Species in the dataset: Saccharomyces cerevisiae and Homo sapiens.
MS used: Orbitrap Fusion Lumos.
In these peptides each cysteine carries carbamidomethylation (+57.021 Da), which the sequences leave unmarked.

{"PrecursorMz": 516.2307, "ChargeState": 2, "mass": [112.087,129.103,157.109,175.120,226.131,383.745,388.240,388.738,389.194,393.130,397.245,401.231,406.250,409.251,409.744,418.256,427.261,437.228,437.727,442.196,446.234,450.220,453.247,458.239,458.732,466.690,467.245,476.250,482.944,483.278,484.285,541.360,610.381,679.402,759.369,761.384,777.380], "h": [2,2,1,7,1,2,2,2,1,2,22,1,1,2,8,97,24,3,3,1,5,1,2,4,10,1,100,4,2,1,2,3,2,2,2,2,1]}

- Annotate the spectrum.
  R-NH3 immonium 112.09
y1-H2O 157.11
y1 175.12
b2-H3PO4 226.13
y6-H3PO4++ 383.75
b3-H3PO4 393.13
p-H3PO4++ 467.25
y4 541.36
y5-H3PO4 610.38
b6-H3PO4 759.37

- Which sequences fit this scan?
  S[Phospho]RS[Phospho]IRPR
Estimated probability: 99%
Other possibilities: none

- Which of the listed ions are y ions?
  y1 and y4.

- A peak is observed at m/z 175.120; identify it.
  m/z 175.120 is assigned as y1, that is, the last residue (R), charge 1+.

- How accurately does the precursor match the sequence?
  Calculated m/z 516.2310 implies an error of -0.6 ppm.